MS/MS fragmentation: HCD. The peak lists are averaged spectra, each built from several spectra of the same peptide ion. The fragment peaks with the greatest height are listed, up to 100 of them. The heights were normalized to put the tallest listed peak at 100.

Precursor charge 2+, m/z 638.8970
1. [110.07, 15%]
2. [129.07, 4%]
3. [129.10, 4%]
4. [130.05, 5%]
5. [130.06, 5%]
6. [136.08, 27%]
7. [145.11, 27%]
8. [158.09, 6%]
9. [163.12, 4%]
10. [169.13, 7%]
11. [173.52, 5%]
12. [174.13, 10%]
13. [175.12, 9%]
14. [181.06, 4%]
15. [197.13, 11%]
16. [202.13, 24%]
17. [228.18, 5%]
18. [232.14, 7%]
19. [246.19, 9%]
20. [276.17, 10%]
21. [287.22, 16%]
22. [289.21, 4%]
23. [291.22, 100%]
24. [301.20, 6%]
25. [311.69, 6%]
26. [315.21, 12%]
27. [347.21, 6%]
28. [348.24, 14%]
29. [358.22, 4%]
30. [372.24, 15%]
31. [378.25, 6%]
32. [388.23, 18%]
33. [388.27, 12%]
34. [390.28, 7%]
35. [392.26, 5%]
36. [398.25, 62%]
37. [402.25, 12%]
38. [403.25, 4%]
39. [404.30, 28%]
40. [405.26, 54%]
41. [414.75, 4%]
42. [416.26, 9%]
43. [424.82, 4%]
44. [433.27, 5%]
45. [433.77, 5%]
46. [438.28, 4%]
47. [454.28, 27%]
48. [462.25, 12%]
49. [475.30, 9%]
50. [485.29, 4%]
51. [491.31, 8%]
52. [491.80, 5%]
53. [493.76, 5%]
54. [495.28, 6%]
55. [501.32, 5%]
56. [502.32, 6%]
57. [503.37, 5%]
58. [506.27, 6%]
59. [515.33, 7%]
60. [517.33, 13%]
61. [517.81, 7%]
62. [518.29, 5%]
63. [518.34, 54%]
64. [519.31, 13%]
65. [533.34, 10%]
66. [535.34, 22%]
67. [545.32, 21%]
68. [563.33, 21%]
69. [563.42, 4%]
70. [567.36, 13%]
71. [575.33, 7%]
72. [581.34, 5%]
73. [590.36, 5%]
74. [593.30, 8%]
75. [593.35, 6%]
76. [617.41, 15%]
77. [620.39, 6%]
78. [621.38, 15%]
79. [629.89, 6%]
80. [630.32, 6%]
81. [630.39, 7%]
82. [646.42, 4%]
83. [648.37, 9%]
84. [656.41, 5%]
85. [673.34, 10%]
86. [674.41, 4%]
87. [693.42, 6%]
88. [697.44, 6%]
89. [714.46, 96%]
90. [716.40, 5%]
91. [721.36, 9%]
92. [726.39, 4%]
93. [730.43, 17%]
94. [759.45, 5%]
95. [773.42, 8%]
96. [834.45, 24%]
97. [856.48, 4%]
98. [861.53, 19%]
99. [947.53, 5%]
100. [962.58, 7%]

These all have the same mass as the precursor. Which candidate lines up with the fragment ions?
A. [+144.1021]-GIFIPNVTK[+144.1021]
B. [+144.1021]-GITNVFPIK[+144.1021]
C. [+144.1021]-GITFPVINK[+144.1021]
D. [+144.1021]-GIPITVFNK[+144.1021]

(C)
b and y ions matched: 6 for A, 7 for B, 12 for C and 6 for D.

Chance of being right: 99%
Ion assignments: 291.22 (y1), 714.46 (y5), 398.25 (b3-H2O), 405.26 (y2), 518.34 (y3), 145.11 (whole tag), 202.13 (b1), 535.34 (a4), 545.32 (b4-H2O), 563.33 (b4), 861.53 (y6), 388.23 (y2-NH3), 287.22 (a2), 617.41 (y4), 315.21 (b2), 388.27 (a3), 197.13 (int(PV)), 174.13 (a1), 416.26 (b3), 169.13 (int(PV-CO)), 962.58 (y7), 630.39 (precursor-NH3++), 697.44 (y5-NH3), 629.89 (precursor-H2O++), 501.32 (y3-NH3), 759.45 (b6)